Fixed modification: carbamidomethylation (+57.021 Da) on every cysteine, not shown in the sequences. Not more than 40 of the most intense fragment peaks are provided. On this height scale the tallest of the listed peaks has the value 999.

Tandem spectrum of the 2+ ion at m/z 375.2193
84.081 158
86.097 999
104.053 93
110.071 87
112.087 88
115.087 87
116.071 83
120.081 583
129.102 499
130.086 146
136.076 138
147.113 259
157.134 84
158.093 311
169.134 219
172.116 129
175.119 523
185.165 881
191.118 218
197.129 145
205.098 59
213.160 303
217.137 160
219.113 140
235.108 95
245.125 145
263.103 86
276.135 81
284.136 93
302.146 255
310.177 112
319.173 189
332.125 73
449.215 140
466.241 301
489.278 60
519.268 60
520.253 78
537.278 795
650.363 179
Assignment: VLAFGSR, secure, 99%
Chemical formula: C34H56N10O9; Monoisotopic mass: 748.4232 Da; Precursor error: +1.2 ppm; Explained intensity: 69%; Bond coverage: 5 of 6; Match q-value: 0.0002; Residues whose order the peaks leave open: G5-S6
Peak labels: 86.097 [imm L/I], 112.087 [imm R-17], 120.081 [imm F], 158.093 [y1-17], 175.119 [y1], 185.165 [a2], 191.118 [internal AF-28], 205.098 [internal FG], 213.160 [b2], 219.113 [internal AF], 245.125 [y2-17], 276.135 [internal AFG], 302.146 [y3-17], 319.173 [y3], 449.215 [y4-17], 466.241 [y4], 519.268 [y5-18], 520.253 [y5-17], 537.278 [y5], 650.363 [y6]

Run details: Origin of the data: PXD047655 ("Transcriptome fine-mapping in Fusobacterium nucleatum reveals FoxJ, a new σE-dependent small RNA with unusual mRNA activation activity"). The sample was taken from Fusobacterium nucleatum subsp. nucleatum ATCC 23726. The sample: strain: ATCC 23726; material: cells; genome: NZ_CP028109.1. Proteins were cut into peptides with trypsin. MS/MS on Orbitrap Fusion, fragmentation by HCD.